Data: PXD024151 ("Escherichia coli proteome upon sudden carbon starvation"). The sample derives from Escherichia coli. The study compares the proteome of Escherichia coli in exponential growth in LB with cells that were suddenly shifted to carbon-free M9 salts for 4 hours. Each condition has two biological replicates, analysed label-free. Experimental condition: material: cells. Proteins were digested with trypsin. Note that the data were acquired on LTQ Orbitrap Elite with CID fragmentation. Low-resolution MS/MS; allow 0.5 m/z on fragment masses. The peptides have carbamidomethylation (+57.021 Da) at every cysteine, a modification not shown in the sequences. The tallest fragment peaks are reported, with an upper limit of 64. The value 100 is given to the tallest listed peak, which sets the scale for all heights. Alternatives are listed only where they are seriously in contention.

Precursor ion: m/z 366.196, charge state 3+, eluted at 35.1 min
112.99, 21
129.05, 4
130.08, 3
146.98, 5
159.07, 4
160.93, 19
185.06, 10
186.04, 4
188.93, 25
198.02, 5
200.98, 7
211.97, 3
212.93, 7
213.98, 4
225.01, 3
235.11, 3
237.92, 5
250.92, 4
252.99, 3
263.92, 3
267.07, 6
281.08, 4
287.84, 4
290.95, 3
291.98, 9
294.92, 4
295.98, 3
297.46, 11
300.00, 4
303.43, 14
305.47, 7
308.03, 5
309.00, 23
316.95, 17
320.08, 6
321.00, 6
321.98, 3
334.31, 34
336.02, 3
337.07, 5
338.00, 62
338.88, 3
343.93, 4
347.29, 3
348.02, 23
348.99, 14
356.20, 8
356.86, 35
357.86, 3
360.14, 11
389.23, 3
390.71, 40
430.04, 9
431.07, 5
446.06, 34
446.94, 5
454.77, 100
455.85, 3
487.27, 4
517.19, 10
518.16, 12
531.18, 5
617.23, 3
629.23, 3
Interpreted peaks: [(160.93, "a2"), (185.06, "y5+++"), (188.93, "b2"), (303.43, "y9+++"), (316.95, "b3"), (334.31, "y7++"), (360.14, "parent-H2O+++"), (390.71, "y8++"), (430.04, "b4"), (454.77, "y9++")]
Shortlist:
- GMQIGGAAVHR	good
Mods: none
Molecular formula: C45H77N17O13S
Calculated monoisotopic mass: 1095.5607 Da
Bond coverage: 4 of 10
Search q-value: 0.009
Organism: Escherichia coli